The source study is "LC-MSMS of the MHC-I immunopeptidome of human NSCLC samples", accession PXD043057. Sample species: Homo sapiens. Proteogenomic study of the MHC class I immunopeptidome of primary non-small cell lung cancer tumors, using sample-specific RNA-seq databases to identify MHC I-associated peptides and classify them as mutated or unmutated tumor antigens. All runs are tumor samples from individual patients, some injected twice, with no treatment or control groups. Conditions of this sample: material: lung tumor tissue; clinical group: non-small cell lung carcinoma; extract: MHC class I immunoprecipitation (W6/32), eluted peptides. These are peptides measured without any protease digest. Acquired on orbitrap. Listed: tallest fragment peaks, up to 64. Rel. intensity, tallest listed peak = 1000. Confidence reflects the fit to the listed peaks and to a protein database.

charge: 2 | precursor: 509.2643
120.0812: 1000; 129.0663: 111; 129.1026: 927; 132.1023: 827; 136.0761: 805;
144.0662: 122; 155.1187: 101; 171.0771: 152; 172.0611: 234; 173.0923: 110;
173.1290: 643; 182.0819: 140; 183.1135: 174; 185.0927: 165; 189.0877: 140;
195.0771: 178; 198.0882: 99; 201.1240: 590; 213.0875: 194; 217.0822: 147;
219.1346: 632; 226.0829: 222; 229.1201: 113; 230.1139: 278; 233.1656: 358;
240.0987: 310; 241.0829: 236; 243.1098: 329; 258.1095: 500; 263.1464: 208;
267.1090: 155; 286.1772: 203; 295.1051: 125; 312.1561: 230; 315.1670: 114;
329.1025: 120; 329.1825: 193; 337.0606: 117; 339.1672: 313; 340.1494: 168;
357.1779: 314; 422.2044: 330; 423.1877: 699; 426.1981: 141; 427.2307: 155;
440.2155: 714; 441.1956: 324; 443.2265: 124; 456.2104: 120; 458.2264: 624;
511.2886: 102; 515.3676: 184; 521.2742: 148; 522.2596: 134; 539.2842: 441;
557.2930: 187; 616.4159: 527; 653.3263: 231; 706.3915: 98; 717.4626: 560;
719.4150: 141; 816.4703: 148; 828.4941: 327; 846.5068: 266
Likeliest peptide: QEVTVNQSL (secure)
Modified residues: none
Mass error: +0.2 ppm
Observed mass: 1016.514 Da
Order taken from the database: Q1-E2, N6-Q7
Explained peaks:
  132.10 y1
  201.12 y2-H2O
  219.13 y2
  230.11 a2
  240.10 b2-H2O
  241.08 b2-NH3
  258.11 b2
  315.17 int TVN
  329.18 a3
  339.17 b3-H2O
  340.15 b3-NH3
  357.18 b3
  440.22 b4-H2O
  441.20 b4-NH3
  443.23 y4-H2O
  458.23 b4
  539.28 b5-H2O
  557.29 b5
  653.33 b6-H2O